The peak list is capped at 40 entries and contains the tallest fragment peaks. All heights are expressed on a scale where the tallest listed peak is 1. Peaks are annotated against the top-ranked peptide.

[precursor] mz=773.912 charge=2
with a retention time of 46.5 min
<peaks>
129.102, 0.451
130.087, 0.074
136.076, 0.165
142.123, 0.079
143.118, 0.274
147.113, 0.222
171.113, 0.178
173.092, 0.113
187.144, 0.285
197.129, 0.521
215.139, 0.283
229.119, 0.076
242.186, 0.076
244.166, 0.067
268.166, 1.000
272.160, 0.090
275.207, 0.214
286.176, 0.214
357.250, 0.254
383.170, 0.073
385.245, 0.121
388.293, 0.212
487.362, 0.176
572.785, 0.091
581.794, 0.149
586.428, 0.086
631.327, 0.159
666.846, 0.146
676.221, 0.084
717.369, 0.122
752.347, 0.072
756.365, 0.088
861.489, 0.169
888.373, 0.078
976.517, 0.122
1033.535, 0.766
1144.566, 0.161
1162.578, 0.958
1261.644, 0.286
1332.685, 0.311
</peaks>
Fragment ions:
  147.113 y_1+
  275.207 y_2+
  388.293 y_3+
  487.362 y_4+
  586.428 y_5+
  861.489 y_7+
  976.517 y_8+
  1033.535 y_9+
  1162.578 y_10+
  581.794 y_10++
  1261.644 y_11+
  631.327 y_11++
  1332.685 y_12+
  666.846 y_12++
  717.369 y_13++
  215.139 b_2+
  286.176 b_3+
  385.245 b_4+
  129.102 y_1-H2O+
  130.087 y_1-NH3+
  1144.566 y_10-H2O+
  572.785 y_10-H2O++
  197.129 b_2-H2O+
  268.166 b_3-H2O+
  187.144 a_2+
  357.250 a_4+
  143.118 AV-CO internal
  171.113 AV internal
  173.092 TA internal
  229.119 VE internal
  242.186 LK internal
  272.160 TAV internal
Candidates:
  LTAVEGDC(cam)DVVLKK [99%]
Elemental formula: C66H115N17O23S
Share of listed intensity explained: 92%
Backbone bonds with an ion: 12 of 13
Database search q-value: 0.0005
Neutral mass: 1545.809 Da
Specificity: one end was not made by the enzyme

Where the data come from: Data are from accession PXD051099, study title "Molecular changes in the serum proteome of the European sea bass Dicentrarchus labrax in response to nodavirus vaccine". Sampled organism(s): Dicentrarchus labrax. Sample conditions: material: blood serum. The protein sample was treated with trypsin for digestion. The instrument used was Orbitrap Exploris 480.